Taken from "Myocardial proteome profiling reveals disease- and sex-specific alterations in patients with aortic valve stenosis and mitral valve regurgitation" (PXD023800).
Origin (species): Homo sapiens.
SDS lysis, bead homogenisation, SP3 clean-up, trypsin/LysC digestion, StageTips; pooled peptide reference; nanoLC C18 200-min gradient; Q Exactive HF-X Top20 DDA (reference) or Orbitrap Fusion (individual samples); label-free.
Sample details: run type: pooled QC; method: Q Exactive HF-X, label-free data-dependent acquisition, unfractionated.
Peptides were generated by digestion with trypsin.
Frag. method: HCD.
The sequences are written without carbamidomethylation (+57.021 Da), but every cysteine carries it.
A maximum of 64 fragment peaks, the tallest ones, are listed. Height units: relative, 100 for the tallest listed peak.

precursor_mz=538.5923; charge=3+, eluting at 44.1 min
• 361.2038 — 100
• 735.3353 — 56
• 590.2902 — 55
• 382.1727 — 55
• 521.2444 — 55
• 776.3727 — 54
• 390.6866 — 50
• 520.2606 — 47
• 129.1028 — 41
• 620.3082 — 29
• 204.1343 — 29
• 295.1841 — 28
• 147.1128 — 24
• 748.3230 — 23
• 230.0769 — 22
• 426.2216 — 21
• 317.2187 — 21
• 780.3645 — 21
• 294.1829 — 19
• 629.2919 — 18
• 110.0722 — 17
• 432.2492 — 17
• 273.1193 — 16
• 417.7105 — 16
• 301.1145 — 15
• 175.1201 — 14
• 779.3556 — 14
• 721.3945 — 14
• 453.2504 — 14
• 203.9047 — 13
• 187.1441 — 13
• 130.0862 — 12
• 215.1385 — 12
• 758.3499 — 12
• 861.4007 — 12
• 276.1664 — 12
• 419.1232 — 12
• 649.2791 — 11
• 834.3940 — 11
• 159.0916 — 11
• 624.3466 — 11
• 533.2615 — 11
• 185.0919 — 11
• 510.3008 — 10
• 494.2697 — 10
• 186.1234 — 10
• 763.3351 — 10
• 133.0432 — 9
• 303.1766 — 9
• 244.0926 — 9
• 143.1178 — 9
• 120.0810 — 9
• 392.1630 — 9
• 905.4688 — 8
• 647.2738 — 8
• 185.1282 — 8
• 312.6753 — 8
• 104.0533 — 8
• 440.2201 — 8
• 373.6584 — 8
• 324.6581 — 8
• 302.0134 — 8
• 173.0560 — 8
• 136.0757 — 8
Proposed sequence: KEVHGNDVDGMDLGK
How sure: 99%
Calculated monoisotopic mass: 1612.7515 Da; Error: +2.2 ppm; Matched intensity: 36%; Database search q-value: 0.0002; From protein: Myozenin-2 (MYOZ2, Q9NPC6); Protein positions: 20-34; Observed mass: 1612.755 Da; Order not fixed by the main ion series: K1-H4, G5-D7, G10-M11
Peak labels:
m/z 147.1128: y1 +K
m/z 204.1343: y2 +G
m/z 317.2187: y3 +L
m/z 432.2492: y4 +D
m/z 620.3082: y6 +GM
m/z 735.3353: y7 +D
m/z 494.2697: b4
m/z 780.3645: b7 +GND
m/z 390.6866: b7^2
m/z 440.2201: b8^2 +V
m/z 649.2791: b12^2
m/z 129.1028: y1-H2O
m/z 130.0862: y1-NH3
m/z 186.1234: y2-H2O
m/z 324.6581: b6-NH3^2
m/z 763.3351: b7-NH3
m/z 382.1727: b7-NH3^2
m/z 419.1232: int. DGMD
m/z 104.0533: immonium M
m/z 110.0722: immonium H